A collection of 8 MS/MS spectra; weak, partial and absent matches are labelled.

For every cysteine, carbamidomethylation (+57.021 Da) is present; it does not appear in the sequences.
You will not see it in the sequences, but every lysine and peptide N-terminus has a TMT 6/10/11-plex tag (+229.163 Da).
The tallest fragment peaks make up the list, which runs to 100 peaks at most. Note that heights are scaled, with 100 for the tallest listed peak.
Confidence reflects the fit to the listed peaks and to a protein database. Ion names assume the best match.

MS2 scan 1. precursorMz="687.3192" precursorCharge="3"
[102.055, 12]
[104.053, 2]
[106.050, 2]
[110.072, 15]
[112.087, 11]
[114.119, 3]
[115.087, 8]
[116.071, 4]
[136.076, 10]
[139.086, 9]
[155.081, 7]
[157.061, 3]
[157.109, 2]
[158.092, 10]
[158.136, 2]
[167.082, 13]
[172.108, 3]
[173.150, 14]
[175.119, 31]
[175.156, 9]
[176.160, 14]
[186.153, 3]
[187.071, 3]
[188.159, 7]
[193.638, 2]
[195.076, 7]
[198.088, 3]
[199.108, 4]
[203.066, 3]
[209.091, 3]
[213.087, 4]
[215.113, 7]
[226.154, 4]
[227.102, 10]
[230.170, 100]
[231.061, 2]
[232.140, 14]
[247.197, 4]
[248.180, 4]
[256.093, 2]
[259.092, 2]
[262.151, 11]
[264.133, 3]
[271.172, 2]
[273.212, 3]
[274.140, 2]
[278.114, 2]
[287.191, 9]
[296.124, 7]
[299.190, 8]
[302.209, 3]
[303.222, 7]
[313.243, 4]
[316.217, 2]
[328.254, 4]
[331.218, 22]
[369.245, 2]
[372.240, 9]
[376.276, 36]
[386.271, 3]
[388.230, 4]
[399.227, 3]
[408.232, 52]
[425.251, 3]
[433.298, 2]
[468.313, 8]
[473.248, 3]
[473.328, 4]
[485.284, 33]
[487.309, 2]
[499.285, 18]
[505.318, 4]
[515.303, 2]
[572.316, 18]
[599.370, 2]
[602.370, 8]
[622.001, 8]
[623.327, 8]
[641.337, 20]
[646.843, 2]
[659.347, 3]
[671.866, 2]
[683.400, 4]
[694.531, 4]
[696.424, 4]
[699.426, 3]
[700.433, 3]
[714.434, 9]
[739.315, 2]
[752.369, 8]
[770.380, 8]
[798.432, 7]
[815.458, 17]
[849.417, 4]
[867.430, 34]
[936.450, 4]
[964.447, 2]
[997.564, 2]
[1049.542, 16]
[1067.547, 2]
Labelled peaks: {"175.12": "y1", "232.14": "y2", "388.23": "y4", "485.28": "y5", "572.32": "y6", "739.32": "y7", "386.27": "b1", "193.64": "b1++", "700.43": "b4", "815.46": "b5", "408.23": "b5++", "157.11": "y1-H2O", "158.09": "y1-NH3", "215.11": "y2-NH3", "641.34": "y7-H3PO4", "770.38": "y8-H3PO4", "867.43": "y9-H3PO4", "468.31": "b2-NH3", "683.40": "b4-NH3", "798.43": "b5-NH3", "399.23": "b5-H2O++", "997.56": "b7-H3PO4", "499.29": "b7-H3PO4++", "102.06": "immonium E", "112.09": "immonium R-NH3", "230.17": "intact tag"}
ID: RVTNDIS[Phospho]PES[Phospho]SPGVGR (strong, 90%) or RVTNDIS[Phospho]PESS[Phospho]PGVGR (very weak, 10%)
Localization is not certain.

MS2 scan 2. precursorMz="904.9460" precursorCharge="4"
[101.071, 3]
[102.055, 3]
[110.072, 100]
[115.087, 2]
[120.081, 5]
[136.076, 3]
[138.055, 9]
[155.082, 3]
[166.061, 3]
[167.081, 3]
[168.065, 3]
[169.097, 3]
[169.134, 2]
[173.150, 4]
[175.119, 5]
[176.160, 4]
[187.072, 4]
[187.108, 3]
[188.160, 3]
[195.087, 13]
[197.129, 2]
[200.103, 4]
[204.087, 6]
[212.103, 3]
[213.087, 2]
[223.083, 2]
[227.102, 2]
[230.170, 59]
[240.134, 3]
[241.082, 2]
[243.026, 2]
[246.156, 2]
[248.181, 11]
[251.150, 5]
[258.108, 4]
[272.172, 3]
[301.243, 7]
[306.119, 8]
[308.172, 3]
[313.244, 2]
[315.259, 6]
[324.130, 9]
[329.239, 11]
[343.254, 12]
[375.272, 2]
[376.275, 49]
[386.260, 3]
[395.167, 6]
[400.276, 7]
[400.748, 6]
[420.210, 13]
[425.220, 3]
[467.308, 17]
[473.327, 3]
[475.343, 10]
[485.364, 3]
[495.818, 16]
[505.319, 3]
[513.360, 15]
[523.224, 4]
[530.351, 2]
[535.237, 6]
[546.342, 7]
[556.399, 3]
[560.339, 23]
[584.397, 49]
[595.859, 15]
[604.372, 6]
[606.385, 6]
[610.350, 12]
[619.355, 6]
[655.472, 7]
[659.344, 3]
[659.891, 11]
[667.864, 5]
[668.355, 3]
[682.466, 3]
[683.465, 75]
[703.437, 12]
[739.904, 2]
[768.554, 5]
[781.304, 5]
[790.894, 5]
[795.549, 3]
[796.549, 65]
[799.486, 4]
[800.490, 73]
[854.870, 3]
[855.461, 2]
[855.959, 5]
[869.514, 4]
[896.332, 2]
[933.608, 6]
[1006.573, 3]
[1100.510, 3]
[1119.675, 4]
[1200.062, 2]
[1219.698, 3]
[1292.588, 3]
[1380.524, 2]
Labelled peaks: no ion series assigned
ID: unknown

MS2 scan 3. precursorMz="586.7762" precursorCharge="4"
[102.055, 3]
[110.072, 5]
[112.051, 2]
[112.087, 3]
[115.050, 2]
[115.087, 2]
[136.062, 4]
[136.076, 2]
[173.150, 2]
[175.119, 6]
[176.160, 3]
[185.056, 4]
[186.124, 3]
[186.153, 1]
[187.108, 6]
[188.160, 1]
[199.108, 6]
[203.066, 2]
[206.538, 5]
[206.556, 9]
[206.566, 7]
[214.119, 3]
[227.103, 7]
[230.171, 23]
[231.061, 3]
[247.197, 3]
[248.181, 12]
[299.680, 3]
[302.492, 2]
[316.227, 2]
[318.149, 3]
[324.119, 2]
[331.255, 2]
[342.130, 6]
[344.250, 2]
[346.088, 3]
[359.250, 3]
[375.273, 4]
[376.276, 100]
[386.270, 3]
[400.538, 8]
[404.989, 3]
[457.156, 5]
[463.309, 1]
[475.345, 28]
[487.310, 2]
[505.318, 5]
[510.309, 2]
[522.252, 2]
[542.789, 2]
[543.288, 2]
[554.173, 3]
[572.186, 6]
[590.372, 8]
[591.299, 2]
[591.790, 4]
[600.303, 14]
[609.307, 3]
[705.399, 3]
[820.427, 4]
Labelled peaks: no ion series assigned
ID: unassigned

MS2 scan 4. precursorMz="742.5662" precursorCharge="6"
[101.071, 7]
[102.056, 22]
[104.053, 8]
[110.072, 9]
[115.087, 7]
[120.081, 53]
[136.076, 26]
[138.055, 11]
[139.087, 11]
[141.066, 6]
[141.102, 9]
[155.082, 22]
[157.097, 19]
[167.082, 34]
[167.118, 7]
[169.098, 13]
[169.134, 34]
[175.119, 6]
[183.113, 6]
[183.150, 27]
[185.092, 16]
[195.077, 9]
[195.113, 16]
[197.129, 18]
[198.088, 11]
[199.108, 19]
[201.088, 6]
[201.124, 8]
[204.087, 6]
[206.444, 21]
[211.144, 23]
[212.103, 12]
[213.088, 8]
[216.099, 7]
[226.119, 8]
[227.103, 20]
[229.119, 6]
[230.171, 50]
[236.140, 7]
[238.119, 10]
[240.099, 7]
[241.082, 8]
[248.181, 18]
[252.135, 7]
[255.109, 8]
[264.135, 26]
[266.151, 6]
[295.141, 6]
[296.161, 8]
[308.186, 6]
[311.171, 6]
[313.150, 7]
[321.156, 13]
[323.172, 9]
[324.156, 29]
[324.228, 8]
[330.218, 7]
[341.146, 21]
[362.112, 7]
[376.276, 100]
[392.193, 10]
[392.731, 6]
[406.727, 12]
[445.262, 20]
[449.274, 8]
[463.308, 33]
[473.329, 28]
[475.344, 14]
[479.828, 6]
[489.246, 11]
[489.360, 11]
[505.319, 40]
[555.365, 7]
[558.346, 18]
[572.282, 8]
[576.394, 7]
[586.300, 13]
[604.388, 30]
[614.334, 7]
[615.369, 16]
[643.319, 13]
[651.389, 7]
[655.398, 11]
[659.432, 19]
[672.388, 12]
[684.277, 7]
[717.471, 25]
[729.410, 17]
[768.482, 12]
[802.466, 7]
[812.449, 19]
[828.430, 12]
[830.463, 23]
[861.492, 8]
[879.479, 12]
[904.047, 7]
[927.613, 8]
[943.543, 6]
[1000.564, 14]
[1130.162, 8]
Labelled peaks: no ion series assigned
ID: unidentified

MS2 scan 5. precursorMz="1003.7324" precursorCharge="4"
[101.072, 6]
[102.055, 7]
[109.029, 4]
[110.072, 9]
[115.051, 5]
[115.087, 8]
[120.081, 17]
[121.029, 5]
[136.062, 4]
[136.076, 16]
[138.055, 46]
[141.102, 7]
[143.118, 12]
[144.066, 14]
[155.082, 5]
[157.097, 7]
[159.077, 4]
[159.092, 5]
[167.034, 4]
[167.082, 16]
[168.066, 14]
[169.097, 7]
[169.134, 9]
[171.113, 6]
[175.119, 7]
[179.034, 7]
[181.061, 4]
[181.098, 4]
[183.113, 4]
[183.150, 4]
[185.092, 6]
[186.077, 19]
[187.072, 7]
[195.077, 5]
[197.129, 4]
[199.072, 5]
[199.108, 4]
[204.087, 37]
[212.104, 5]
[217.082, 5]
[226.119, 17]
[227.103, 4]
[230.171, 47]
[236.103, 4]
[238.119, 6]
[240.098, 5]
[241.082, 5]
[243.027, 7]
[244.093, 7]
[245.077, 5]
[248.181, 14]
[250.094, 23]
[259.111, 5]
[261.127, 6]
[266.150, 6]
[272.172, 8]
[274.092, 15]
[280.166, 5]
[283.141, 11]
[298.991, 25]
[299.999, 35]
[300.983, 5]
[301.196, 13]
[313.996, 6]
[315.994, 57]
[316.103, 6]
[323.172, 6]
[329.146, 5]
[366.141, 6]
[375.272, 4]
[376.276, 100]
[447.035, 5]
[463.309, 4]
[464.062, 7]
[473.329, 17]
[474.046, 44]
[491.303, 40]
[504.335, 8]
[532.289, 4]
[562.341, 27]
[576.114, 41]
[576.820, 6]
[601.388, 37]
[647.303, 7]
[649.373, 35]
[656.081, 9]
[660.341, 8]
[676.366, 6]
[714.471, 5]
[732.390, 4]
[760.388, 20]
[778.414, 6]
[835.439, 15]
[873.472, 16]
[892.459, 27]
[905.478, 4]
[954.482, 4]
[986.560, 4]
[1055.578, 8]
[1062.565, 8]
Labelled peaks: no ion series assigned
ID: unidentified

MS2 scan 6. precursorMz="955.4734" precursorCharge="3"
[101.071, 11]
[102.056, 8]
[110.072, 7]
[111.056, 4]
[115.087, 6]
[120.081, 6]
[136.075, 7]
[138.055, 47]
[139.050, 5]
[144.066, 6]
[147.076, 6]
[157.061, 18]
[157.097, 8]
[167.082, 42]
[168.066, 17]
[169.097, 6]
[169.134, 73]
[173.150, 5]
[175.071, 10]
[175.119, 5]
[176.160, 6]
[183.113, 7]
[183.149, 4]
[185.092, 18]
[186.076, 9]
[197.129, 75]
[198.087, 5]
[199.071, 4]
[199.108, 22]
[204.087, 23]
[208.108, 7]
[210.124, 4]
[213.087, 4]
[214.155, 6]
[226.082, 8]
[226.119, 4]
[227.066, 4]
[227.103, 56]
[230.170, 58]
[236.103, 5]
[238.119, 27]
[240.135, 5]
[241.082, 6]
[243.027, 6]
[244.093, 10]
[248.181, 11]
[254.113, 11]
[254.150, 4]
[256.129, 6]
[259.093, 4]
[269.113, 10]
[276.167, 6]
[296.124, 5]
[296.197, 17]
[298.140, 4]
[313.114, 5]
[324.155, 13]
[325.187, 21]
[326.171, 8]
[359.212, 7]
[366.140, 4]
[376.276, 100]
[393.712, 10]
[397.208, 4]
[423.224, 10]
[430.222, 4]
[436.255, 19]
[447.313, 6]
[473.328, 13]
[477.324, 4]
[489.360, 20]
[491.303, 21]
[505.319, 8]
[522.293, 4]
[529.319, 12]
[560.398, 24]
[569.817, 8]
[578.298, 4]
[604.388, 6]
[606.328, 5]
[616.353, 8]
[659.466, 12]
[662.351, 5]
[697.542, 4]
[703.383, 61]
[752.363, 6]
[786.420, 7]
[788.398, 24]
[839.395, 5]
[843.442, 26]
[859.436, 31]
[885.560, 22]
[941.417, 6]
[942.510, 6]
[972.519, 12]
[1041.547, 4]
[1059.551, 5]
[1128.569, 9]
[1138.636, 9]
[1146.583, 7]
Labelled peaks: {"376.28": "y1", "491.30": "y2", "606.33": "y3", "703.38": "y4", "941.42": "y6", "359.21": "b1", "529.32": "b3", "616.35": "b4", "788.40": "b6", "859.44": "b7", "972.52": "b8", "1059.55": "b9", "1146.58": "b10", "786.42": "y5-H3PO4", "393.71": "y5-H3PO4++", "843.44": "y6-H3PO4", "942.51": "y7-H3PO4", "1138.64": "y9-H3PO4", "569.82": "y9-H3PO4++", "1041.55": "b9-H2O", "1128.57": "b10-H2O", "238.12": "int(PSA-H2O)", "244.09": "int(GDA)", "256.13": "int(PSA)", "296.20": "int(PVV)", "298.14": "int(APE)", "324.16": "int(PEP)", "326.17": "int(EPV)", "423.22": "int(PEPV)", "522.29": "int(PEPVV)", "102.06": "immonium E", "230.17": "intact tag"}
ID: EGLSGDALSSPSAPEPVVGT[Phospho]PDDK selected as M+1 (very strong, 99%)

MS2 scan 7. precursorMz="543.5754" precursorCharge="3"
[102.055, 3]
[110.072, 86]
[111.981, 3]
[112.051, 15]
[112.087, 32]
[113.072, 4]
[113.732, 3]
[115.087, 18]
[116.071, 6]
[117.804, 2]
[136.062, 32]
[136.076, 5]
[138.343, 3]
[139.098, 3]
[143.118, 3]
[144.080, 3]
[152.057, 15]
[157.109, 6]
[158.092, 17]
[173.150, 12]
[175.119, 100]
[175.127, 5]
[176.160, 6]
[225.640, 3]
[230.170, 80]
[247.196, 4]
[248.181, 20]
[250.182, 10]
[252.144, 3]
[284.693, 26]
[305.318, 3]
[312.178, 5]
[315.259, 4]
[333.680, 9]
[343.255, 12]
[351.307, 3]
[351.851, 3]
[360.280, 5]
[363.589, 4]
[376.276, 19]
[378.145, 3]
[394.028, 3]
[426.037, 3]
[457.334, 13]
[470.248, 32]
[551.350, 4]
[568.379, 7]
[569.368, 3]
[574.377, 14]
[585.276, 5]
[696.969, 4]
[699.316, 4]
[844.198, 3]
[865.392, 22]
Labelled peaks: {"175.12": "y1", "312.18": "y2", "470.25": "y4", "585.28": "y5", "699.32": "y6", "343.26": "b1", "250.18": "b2++", "333.68": "b3++", "157.11": "y1-H2O", "158.09": "y1-NH3", "865.39": "y8-H3PO4", "568.38": "b3-H3PO4", "284.69": "b3-H3PO4++", "315.26": "a1", "110.07": "immonium H", "112.09": "immonium R-NH3", "230.17": "intact tag"}
ID: LRS[Phospho]PS[Phospho]NDSAHR (very strong, 99%)

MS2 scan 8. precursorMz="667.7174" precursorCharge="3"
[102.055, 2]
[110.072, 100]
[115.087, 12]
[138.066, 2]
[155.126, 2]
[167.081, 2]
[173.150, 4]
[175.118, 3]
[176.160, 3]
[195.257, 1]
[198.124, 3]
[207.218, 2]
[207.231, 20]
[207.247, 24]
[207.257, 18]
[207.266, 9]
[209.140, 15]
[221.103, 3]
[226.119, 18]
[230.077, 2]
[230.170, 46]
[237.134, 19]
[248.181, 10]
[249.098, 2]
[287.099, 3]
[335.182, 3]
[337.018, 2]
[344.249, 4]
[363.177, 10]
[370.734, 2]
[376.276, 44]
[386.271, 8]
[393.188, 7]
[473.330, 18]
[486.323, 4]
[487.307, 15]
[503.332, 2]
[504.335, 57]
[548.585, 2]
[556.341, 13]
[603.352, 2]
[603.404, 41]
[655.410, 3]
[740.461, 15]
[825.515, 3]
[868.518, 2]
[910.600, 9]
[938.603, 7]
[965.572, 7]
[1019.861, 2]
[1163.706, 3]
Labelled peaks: {"376.28": "y1", "504.34": "y2", "603.40": "y3", "740.46": "y4", "370.73": "y4++", "868.52": "y5", "965.57": "y6", "386.27": "b1", "486.32": "y2-H2O", "487.31": "y2-NH3", "556.34": "b3-H3PO4", "655.41": "b4-H3PO4", "825.52": "b6-H3PO4", "938.60": "b7-H3PO4", "1163.71": "b9-H3PO4", "198.12": "int(PQ-CO)", "209.14": "int(HV-CO)", "226.12": "int(PQ)", "237.13": "int(HV)", "363.18": "int(PQH)", "110.07": "immonium H", "230.17": "intact tag"}
ID: RS[Phospho]TVLGLPQHVQK (weak, 50%) or RST[Phospho]VLGLPQHVQK (weak, 45%)
Localization is not certain.

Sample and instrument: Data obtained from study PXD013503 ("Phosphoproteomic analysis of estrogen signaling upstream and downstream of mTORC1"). The sample was taken from Homo sapiens. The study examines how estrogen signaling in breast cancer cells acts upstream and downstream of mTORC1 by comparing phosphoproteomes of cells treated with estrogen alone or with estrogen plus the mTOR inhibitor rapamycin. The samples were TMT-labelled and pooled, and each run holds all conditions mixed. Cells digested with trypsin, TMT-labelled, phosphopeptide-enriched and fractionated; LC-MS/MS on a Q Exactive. Instrument = Q Exactive.